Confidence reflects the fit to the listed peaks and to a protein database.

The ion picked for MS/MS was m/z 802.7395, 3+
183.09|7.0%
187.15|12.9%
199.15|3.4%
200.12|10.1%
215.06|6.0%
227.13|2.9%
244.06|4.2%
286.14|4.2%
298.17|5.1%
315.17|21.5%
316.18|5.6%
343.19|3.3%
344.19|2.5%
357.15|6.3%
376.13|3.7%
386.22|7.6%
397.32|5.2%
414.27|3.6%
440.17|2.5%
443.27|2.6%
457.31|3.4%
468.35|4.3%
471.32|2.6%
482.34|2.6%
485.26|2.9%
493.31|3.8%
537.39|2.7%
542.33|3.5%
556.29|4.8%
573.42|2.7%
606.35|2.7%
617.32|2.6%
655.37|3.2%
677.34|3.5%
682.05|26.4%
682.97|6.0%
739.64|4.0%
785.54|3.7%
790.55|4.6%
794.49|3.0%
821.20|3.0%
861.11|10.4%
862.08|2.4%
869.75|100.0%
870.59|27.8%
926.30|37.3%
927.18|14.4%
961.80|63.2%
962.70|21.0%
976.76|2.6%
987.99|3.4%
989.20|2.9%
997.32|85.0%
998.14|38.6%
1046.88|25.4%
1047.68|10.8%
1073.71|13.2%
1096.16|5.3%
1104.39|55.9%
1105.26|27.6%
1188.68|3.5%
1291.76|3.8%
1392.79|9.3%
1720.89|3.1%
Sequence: AQDVAALPYDVYNREEAAIAAR
How sure: almost certain
Modified residues: none | Theoretical neutral mass: 2405.1975 Da | Intensity explained: 60% | Bond coverage: 9 of 21 | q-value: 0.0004 | Neutral mass: 2405.197 Da
Peaks accounted for:
183.09|7.0% (b2-NH3)
187.15|12.9% (n/a)
199.15|3.4% (n/a)
200.12|10.1% (b2)
215.06|6.0% (n/a)
227.13|2.9% (n/a)
244.06|4.2% (n/a)
286.14|4.2% (n/a)
298.17|5.1% (b3-NH3)
315.17|21.5% (b3)
316.18|5.6% (n/a)
343.19|3.3% (n/a)
344.19|2.5% (n/a)
357.15|6.3% (n/a)
376.13|3.7% (n/a)
386.22|7.6% (a4)
397.32|5.2% (n/a)
414.27|3.6% (b4)
440.17|2.5% (n/a)
443.27|2.6% (n/a)
457.31|3.4% (n/a)
468.35|4.3% (b5-NH3)
471.32|2.6% (n/a)
482.34|2.6% (n/a)
485.26|2.9% (b5)
493.31|3.8% (n/a)
537.39|2.7% (n/a)
542.33|3.5% (n/a)
556.29|4.8% (b6)
573.42|2.7% (n/a)
606.35|2.7% (n/a)
617.32|2.6% (n/a)
655.37|3.2% (n/a)
677.34|3.5% (n/a)
682.05|26.4% (y12++)
682.97|6.0% (n/a)
739.64|4.0% (y13++)
785.54|3.7% (n/a)
790.55|4.6% (n/a)
794.49|3.0% (n/a)
821.20|3.0% (y14++)
861.11|10.4% (n/a)
862.08|2.4% (n/a)
869.75|100.0% (y15++)
870.59|27.8% (n/a)
926.30|37.3% (y16++)
927.18|14.4% (n/a)
961.80|63.2% (y17++)
962.70|21.0% (n/a)
976.76|2.6% (n/a)
987.99|3.4% (y18-H2O++)
989.20|2.9% (n/a)
997.32|85.0% (y18++)
998.14|38.6% (n/a)
1046.88|25.4% (y19++)
1047.68|10.8% (n/a)
1073.71|13.2% (n/a)
1096.16|5.3% (n/a)
1104.39|55.9% (y20++)
1105.26|27.6% (n/a)
1188.68|3.5% (n/a)
1291.76|3.8% (n/a)
1392.79|9.3% (n/a)
1720.89|3.1% (y15-NH3)

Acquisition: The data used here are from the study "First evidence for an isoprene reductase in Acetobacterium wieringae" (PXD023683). Conditions of this sample: organism: enrichment culture (Acetobacterium wieringae and Comamonas sp.); material: cells; medium: H2/bicarbonate minimal medium; treatment: no isoprene; time: 10 days. The peptides result from digestion with trypsin. For these measurements the instrument was Orbitrap Fusion Lumos and fragmentation was done by HCD. The fragment scans are low resolution (about ±0.5 m/z).